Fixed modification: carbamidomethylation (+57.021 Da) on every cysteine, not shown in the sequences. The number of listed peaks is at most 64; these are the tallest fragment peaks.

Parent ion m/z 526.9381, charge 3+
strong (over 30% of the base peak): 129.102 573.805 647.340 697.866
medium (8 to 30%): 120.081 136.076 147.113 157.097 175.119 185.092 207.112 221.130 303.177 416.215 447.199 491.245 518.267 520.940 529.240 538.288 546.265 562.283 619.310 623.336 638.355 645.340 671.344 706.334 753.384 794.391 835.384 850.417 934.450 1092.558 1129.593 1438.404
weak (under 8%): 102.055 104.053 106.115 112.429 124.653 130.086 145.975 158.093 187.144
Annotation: y13²⁺ at 697.866, y12²⁺ at 647.340, y11²⁺ at 573.805, imm. F at 120.081, y10²⁺ at 538.288, a2 at 157.097, y3 at 303.177, y7 at 671.344, b2 at 185.092, y1 at 175.119, y11-NH3 at 1129.593, prec-H2O³⁺ at 520.940, y1-NH3 at 158.093
Hits:
#1 SPTFAFTRPVGDAGR	0.99
Mods: none
Chemical formula: C70H107N21O21
Precursor error: -1.6 ppm
Share of listed intensity explained: 53%
Bond coverage: 7 of 14
From protein: Uncharacterized protein (TGME49_252340, S8FDU5)
Position in protein: 703-717
Species: Toxoplasma gondii
Measured neutral mass: 1577.792 Da

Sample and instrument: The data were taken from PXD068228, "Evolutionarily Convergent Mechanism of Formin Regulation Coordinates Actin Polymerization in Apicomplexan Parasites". Sample origin: Toxoplasma gondii ME49. The sample: strain: ME49; extract: in-gel tryptic digest. The protein sample was treated with trypsin for digestion. Which instrument? Orbitrap Eclipse.